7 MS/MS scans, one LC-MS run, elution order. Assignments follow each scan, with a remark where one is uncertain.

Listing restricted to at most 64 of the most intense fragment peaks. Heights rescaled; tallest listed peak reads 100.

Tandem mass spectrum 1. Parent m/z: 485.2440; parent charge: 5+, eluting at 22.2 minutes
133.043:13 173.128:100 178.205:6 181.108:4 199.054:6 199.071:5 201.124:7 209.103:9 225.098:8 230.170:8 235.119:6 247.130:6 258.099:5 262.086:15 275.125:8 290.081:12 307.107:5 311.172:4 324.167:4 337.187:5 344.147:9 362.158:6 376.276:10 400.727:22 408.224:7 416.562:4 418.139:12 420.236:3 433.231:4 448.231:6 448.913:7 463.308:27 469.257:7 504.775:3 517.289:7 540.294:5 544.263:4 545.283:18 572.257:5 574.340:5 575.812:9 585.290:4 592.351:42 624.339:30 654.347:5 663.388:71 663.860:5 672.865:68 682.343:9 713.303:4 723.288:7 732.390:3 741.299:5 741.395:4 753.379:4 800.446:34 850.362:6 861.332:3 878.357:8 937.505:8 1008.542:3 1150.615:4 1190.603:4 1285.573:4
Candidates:
1. SIC[+57.0215]EQVSHHPPAAAHHAESK[+229.1629], probability 0.99
Modified residues: carbamidomethylation on C3 and a TMT 6/10/11-plex tag on K20
Chemical formula: C100[13C]4H161N32[15N]O32S
Bonds covered: 13 of 19
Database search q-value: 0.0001
Observed mass: 2421.184 Da
Stretches of unproven order: S1-I2, C3-H8
Fragment annotation: y1 +K[+229.1629] at 376.276, y2 +S at 463.308, y3 +E at 592.351, y4 +A at 663.388, y5 +H at 800.446, y5++ at 400.727, y6 +H at 937.505, y6++ at 469.257, y7 +A at 1008.542, y7++ at 504.775, y8++ +A at 540.294, y9 +A at 1150.615, y9++ at 575.812, y10++ +P at 624.339, y10+++ at 416.562, y11++ +P at 672.865, y11+++ at 448.913, y12++ +H at 741.395, b2 +SI at 201.124, y3-H2O at 574.340, y11-H2O++ at 663.860, y12-H2O++ at 732.390, a2 at 173.128, internal-AH-CO at 181.108, internal-AH at 209.103, internal-SH at 225.098, internal-HP at 235.119, internal-HH-CO at 247.130, internal-C[+57.0215]E-CO at 262.086, internal-HH at 275.125, internal-C[+57.0215]E at 290.081, internal-PAAA at 311.172, internal-VSH at 324.167, internal-PPAA at 337.187, internal-SHH-H2O at 344.147, internal-SHH at 362.158, internal-PPAAA at 408.224, internal-C[+57.0215]EQ at 418.139, internal-PAAAH at 448.231, internal-PPAAAH at 545.283, internal-PAAAHH at 585.290, immonium C(cam) at 133.043, intact tag at 230.170

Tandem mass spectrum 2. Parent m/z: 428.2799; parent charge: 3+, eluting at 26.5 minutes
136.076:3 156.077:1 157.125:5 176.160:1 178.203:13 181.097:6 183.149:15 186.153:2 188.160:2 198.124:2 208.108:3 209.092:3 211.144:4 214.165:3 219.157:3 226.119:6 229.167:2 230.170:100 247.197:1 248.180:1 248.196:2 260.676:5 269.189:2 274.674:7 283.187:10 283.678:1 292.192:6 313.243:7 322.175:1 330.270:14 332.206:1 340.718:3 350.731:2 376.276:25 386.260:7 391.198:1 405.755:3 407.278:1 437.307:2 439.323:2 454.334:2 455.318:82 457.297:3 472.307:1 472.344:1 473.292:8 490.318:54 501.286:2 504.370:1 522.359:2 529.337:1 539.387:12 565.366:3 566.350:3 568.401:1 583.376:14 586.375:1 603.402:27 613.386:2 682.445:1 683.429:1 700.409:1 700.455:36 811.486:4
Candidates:
1. K[+229.1629]PQPLNK[+229.1629], probability 0.45
2. [+229.1629]-KPQPLNK[+229.1629], probability 0.35
Observed mass: 1281.818 Da
Fragment annotation (best match): y1 +K[+229.1629] at 376.276, y2 +N at 490.318, y3 +L at 603.402, y4 +P at 700.455, y4++ at 350.731, b2 +K[+229.1629]P at 455.318, b3 +Q at 583.376, b3++ at 292.192, b4++ +P at 340.718, y2-H2O at 472.307, y2-NH3 at 473.292, y3-NH3 at 586.375, y4-H2O at 682.445, y4-NH3 at 683.429, y5-NH3 at 811.486, b2-H2O at 437.307, b2-H2O++ at 219.157, b3-H2O at 565.366, b3-NH3 at 566.350, b3-H2O++ at 283.187, b3-NH3++ at 283.678, b4-NH3++ at 332.206, a1 at 330.270, internal-PL-CO at 183.149, internal-PQ-CO at 198.124, internal-PL at 211.144, internal-PQ at 226.119, intact tag at 230.170

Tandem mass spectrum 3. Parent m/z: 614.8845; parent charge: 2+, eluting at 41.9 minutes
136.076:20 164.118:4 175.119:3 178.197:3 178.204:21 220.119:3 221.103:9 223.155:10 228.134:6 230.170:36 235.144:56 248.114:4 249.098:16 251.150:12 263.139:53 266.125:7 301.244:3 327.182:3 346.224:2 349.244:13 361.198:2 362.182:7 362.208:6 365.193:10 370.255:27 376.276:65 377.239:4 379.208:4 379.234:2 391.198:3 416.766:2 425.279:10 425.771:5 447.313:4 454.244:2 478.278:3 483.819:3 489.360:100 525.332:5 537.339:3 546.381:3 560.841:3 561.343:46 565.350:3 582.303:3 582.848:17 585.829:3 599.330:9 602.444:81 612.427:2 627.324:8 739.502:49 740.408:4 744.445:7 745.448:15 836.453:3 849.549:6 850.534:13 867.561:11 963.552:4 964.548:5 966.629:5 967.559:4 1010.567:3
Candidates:
1. VYVQHLLK[+229.1629], probability 0.99
Modified residues: a TMT 6/10/11-plex tag on K8
Chemical formula: C56[13C]4H98N13[15N]O13
Bonds covered: 7 of 7
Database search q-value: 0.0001
Observed mass: 1227.754 Da
Stretches of unproven order: none
Fragment annotation: y1 +K[+229.1629] at 376.276, y2 +L at 489.360, y3 +L at 602.444, y4 +H at 739.502, y4++ at 370.255, y5 +Q at 867.561, y6 +V at 966.629, y6++ at 483.819, y7++ +Y at 565.350, b2 +VY at 263.139, b3 +V at 362.208, b5 +QH at 627.324, b6 +L at 740.408, y5-NH3 at 850.534, y5-NH3++ at 425.771, a2 at 235.144, a5 at 599.330, internal-HL-CO at 223.155, internal-VQ at 228.134, internal-HL at 251.150, internal-QH at 266.125, internal-VQH at 365.193, internal-QHL at 379.208, internal-YVQ at 391.198, internal-VQHL at 478.278, immonium Y at 136.076, intact tag at 230.170

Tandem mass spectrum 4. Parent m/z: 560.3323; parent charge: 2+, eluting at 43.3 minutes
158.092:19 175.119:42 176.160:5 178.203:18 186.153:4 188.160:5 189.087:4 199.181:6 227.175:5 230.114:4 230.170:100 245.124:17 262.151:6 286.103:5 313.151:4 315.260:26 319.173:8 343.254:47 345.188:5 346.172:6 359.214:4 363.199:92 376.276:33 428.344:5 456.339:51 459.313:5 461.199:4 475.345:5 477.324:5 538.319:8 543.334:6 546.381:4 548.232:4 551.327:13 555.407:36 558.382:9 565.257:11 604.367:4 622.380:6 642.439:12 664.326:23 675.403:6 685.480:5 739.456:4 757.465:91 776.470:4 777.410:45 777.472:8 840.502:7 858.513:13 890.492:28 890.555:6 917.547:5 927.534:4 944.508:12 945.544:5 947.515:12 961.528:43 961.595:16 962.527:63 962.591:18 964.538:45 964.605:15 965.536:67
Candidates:
1. [+229.1629]-LLVSDTSR, probability 0.99
Modified residues: a TMT 6/10/11-plex tag on the N-terminus
Chemical formula: C45[13C]4H87N12[15N]O16
Bonds covered: 7 of 7
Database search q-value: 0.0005
Observed mass: 1118.650 Da
Stretches of unproven order: none
Fragment annotation: y1 +R at 175.119, y2 +S at 262.151, y3 +T at 363.199, y5 +SD at 565.257, y6 +V at 664.326, y7 +L at 777.410, b1 +[+229.1629]-L at 343.254, b2 +L at 456.339, b3 +V at 555.407, b4 +S at 642.439, b5 +D at 757.465, b6 +T at 858.513, b7 +S at 945.544, y1-NH3 at 158.092, y2-NH3 at 245.124, y3-H2O at 345.188, y3-NH3 at 346.172, y4-NH3 at 461.199, y5-NH3 at 548.232, b5-H2O at 739.456, b6-H2O at 840.502, b7-H2O at 927.534, a1 at 315.260, a2 at 428.344, a7 at 917.547, prec-H2O++ at 551.327, internal-TS at 189.087, intact tag at 230.170

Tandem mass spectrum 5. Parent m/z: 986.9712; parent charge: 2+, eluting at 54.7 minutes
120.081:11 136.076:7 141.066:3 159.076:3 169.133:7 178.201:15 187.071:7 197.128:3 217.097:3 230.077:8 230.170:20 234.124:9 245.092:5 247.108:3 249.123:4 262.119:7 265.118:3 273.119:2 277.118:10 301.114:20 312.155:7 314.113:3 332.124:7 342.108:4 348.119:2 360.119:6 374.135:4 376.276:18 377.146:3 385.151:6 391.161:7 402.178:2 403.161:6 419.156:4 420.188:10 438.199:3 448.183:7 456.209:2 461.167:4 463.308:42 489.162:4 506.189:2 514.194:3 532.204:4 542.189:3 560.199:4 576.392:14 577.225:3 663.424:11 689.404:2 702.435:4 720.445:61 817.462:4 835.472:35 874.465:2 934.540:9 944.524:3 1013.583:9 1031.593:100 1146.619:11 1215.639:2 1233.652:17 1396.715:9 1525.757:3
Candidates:
1. ADNFEYSDPVDGSISK[+229.1629], probability 0.99
Modified residues: a TMT 6/10/11-plex tag on K16
Chemical formula: C83[13C]4H130N19[15N]O32
Bonds covered: 14 of 15
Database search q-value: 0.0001
Observed mass: 1971.928 Da
Stretches of unproven order: A1-D2
Fragment annotation: y1 +K[+229.1629] at 376.276, y2 +S at 463.308, y3 +I at 576.392, y4 +S at 663.424, y5 +G at 720.445, y6 +D at 835.472, y7 +V at 934.540, y8 +P at 1031.593, y9 +D at 1146.619, y10 +S at 1233.652, y11 +Y at 1396.715, y12 +E at 1525.757, b2 +AD at 187.071, b3 +N at 301.114, b4 +F at 448.183, b5 +E at 577.225, y5-H2O at 702.435, y6-H2O at 817.462, y8-H2O at 1013.583, y10-H2O at 1215.639, b5-NH3 at 560.199, a2 at 159.076, a3 at 273.119, a4 at 420.188, internal-PV-CO at 169.133, internal-PV at 197.128, internal-DN at 230.077, internal-NF-CO at 234.124, internal-FE-CO at 249.123, internal-NF at 262.119, internal-FE at 277.118, internal-DPV at 312.155, internal-DNF at 377.146, internal-NFE at 391.161, internal-PVDGS at 456.209, internal-DNFE at 506.189, immonium F at 120.081, immonium Y at 136.076, intact tag at 230.170

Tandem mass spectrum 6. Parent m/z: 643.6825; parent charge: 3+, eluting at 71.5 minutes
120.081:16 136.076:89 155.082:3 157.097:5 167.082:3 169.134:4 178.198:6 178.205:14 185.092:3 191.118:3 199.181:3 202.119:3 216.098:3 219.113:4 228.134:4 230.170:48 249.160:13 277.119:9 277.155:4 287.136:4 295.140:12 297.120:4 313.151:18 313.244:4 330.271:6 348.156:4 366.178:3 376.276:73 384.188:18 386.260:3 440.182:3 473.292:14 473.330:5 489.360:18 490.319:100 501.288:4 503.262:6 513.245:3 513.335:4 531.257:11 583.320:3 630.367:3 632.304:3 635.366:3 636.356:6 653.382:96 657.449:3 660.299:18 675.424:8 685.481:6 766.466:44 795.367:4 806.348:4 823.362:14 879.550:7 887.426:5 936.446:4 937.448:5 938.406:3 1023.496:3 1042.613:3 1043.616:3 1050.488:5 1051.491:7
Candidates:
1. GGLPSQAFEYILYNK[+229.1629], probability 0.99
Modified residues: a TMT 6/10/11-plex tag on K15
Chemical formula: C88[13C]4H138N19[15N]O25
Bonds covered: 7 of 14
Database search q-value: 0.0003
Observed mass: 1928.026 Da
Stretches of unproven order: G1-L3, P4-E9
Fragment annotation: y1 +K[+229.1629] at 376.276, y2 +N at 490.319, y3 +Y at 653.382, y4 +L at 766.466, y5 +I at 879.550, y6 +Y at 1042.613, b3 +GGL at 228.134, b9 at 887.426, b10 +Y at 1050.488, y2-NH3 at 473.292, y3-NH3 at 636.356, internal-PS-CO at 157.097, internal-PS-H2O at 167.082, internal-PS at 185.092, internal-AF-CO at 191.118, internal-SQ at 216.098, internal-AF at 219.113, internal-YI-CO at 249.160, internal-FE at 277.119, internal-YI at 277.155, internal-SQA at 287.136, internal-PSQ-H2O at 295.140, internal-PSQ at 313.151, internal-AFE at 348.156, internal-PSQA at 384.188, internal-FEY at 440.182, internal-PSQAF at 531.257, internal-PSQAFE at 660.299, immonium F at 120.081, immonium Y at 136.076, intact tag at 230.170, y6 isotope at 1043.616

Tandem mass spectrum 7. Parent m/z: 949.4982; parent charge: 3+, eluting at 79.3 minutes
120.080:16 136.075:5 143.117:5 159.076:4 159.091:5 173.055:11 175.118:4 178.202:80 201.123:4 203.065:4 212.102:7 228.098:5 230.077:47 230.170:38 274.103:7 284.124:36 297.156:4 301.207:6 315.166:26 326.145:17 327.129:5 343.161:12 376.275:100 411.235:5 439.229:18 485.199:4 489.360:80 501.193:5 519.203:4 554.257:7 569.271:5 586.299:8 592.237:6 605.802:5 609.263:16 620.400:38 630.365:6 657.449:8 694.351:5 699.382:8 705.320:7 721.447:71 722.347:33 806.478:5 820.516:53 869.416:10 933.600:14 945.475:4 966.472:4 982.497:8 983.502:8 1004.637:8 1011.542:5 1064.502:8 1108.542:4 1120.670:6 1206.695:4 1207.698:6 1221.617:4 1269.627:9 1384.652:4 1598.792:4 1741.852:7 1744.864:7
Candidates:
1. DGGIPADPNNIFLSTGASDAIVTMLK[+229.1629], probability 0.90
Modified residues: a TMT 6/10/11-plex tag on K26
Chemical formula: C122[13C]4H205N30[15N]O41S
Bonds covered: 12 of 25
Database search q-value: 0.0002
Observed mass: 2845.473 Da
Stretches of unproven order: D1-G2, P5-I11, F12-A17, S18-D19
Fragment annotation: y1 +K[+229.1629] at 376.275, y2 +L at 489.360, y3 +M at 620.400, y4 +T at 721.447, y5 +V at 820.516, y6 +I at 933.600, y7 +A at 1004.637, y9 +SD at 1206.695, b2 +DG at 173.055, b3 +G at 230.077, b4 +I at 343.161, b11 at 1064.502, y10-H2O++ at 630.365, b8-H2O at 705.320, a4 at 315.166, internal-TG at 159.076, internal-LS at 201.123, internal-SD at 203.065, internal-PN at 212.102, internal-ASD at 274.103, internal-PAD at 284.124, internal-PNN at 326.145, internal-DPN at 327.129, internal-PNNI at 439.229, internal-PNNIF at 586.299, internal-PADPNN at 609.263, internal-PNNIFL at 699.382, immonium F at 120.080, intact tag at 230.170, y9 isotope at 1207.698

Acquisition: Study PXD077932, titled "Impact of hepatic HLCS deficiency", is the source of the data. The material is from Mus musculus. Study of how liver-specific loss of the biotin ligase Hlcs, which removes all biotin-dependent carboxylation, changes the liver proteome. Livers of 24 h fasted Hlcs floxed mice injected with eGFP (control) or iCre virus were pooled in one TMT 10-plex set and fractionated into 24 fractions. Sample details: run type: fraction series; material: liver; genotype: Hlcs floxed; time: 24 h fasted; tmt mix: eGFP-injected control and iCre-injected Hlcs liver knockout; fraction: 6. For digestion, trypsin was used. The instrument in this experiment was Orbitrap Fusion Lumos; ions were fragmented by HCD.